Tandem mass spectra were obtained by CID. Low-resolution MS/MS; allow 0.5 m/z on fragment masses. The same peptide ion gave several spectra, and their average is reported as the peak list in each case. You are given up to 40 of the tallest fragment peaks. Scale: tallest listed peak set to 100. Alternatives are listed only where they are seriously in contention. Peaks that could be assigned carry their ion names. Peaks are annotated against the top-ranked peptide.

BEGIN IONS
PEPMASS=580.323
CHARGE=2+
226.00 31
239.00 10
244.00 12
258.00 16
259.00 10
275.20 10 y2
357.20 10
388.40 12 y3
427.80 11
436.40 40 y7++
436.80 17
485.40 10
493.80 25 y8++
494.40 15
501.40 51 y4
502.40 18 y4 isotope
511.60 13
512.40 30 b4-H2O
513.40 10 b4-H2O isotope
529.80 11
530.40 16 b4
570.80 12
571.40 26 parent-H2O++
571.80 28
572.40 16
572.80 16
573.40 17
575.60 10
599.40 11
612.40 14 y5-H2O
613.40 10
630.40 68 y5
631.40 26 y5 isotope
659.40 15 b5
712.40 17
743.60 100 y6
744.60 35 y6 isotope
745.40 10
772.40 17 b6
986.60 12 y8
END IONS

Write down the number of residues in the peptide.
The peptide is 9 residues long.

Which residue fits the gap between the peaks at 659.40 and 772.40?
The interval measures 113.00 and matches leucine or isoleucine (L/I), residue mass 113.08.

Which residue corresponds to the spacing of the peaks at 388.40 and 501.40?
Subtraction gives 113.00, which matches the residue mass of leucine or isoleucine (L/I) (113.08).

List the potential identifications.
[+42.0106]-MDKLELIQK [confident]

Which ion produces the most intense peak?
Identity of m/z 743.60: y6 - the last 6 residues (LELIQK), charge 1+.

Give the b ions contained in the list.
b4, b5 and b6.

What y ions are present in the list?
y2, y3, y4, y5, y6, y7 and y8.